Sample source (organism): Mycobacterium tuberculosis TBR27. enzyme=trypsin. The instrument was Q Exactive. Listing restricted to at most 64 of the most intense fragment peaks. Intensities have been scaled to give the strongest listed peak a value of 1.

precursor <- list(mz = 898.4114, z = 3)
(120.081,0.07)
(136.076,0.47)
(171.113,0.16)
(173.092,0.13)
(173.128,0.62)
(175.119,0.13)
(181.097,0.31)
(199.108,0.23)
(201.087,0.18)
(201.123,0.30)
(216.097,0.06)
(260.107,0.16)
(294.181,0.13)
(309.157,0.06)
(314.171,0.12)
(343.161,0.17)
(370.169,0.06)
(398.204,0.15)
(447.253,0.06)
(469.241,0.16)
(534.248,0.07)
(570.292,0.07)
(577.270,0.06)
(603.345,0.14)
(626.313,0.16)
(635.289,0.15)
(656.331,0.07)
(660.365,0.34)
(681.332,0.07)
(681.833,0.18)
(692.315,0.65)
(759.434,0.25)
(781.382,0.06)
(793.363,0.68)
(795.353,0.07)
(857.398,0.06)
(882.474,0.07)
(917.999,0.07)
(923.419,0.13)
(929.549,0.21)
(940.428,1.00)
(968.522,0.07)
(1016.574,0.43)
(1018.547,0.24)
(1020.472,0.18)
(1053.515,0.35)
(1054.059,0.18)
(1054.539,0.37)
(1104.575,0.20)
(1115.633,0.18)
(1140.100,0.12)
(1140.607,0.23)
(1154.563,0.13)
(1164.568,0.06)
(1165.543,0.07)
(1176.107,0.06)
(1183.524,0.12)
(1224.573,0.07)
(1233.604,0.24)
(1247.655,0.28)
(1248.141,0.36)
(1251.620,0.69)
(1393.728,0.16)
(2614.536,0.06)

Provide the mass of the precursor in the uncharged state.
A neutral mass of 2692.212 Da follows from (m/z − 1.00728) × 3.

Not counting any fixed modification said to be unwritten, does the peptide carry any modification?
Negative.

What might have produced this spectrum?
AELGGDLSGGYYMQPTIFTGTNNMR
ID confidence: 99%

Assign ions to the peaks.
ion	m/z
F immonium	120.081
Y immonium	136.076
LG internal	171.113
a2	173.092
LS-CO internal	173.128
y1	175.119
PT-H2O internal	181.097
PT internal	199.108
b2	201.087
LS internal	201.123
TN internal	216.097
MQ internal	260.107
b3	314.171
LGGD internal	343.161
y4	534.248
y11++	626.313
y5	635.289
b7	656.331
y12-H2O++	681.332
y12-NH3++	681.833
y6	692.315
y7	793.363
b10	857.398
y8-NH3	923.419
y8	940.428
b11	1020.472
y9	1053.515
y10	1154.563
b12	1183.524
y11-H2O	1233.604
y11	1251.620

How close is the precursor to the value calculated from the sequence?
The error is -5.1 ppm relative to the theoretical m/z of 898.4160.

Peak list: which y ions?
y1, y4, y5, y6, y7, y8, y9, y10 and y11.